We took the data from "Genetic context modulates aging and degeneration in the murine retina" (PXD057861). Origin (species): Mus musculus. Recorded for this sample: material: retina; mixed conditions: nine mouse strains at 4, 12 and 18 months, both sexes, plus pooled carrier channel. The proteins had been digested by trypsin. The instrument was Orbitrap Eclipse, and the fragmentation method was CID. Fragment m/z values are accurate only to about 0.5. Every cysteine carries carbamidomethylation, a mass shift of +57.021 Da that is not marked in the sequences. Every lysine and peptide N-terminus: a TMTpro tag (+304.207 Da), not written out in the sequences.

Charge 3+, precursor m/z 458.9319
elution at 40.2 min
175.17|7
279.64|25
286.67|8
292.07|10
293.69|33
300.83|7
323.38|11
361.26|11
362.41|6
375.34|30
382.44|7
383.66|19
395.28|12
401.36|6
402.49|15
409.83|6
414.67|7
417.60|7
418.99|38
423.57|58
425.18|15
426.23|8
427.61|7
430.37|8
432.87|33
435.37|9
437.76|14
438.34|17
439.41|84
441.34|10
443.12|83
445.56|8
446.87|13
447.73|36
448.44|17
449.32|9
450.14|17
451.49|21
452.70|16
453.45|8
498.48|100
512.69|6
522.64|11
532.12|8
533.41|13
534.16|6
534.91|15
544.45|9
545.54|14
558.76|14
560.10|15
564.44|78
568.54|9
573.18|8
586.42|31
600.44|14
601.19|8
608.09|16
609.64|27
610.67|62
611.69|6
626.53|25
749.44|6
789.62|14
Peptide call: GSHYQPILR (confidence 99%)
Modifications: only the fixed ones; Monoisotopic mass: 1373.7740 Da; Error: -0.1 ppm; Bonds covered: 6 of 8; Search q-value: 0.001; Protein: DNA (cytosine-5)-methyltransferase 1 (Dnmt1, P13864); Organism: Mus musculus; Measured neutral mass: 1373.774 Da; Residues whose order the peaks leave open: G1-H3
Marked peaks:
175.17,y1+
293.69,b3++
375.34,b4++
395.28,y6++
401.36,y3+
439.41,b5++
498.48,y4+
544.45,b7++
586.42,b3+
601.19,b8++
626.53,y5+
749.44,b4+
789.62,y6+